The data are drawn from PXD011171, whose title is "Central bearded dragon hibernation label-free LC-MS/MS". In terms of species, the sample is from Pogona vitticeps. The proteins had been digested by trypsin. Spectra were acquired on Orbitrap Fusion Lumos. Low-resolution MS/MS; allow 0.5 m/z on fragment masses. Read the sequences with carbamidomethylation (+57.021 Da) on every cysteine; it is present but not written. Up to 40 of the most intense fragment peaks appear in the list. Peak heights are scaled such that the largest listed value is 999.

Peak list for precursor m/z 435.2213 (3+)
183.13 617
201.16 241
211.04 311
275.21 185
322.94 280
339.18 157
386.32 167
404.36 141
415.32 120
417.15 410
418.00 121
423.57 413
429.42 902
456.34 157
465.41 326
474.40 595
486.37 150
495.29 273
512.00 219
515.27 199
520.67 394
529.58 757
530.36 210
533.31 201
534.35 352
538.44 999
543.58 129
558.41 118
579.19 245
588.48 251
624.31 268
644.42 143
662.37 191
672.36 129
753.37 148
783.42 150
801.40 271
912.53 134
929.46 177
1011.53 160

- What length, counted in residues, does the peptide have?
  A total of 10 residues.

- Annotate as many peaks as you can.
  275.21 y2 +KK; 404.36 y3 +E; 533.31 y4 +E; 662.37 y5 +E; 474.40 y7++ +RE; 538.44 y8++ +Q; 465.41 y7-H2O++; 211.04 b2-H2O; 339.18 b3-H2O; 495.29 b4-H2O; 624.31 b5-H2O; 753.37 b6-H2O; 1011.53 b8-H2O; 201.16 a2; 386.32 b6++ or y3-H2O; 515.27 b8++ or y4-H2O; 429.42 prec-H2O+++

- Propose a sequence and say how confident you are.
  EVQREEEEKK 0.99

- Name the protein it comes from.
  Myosin-binding protein C, fast-type isoform X1 (MYBPC2, A0A6J0UT60), residues 191 to 200.

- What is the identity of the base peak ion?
  m/z 538.44 represents y8++, namely the last 8 residues (QREEEEKK), charge 2+.

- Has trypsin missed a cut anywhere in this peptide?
  2 missed, following R4 and K9.

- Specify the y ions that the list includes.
  y2, y3, y4, y5, y7 and y8.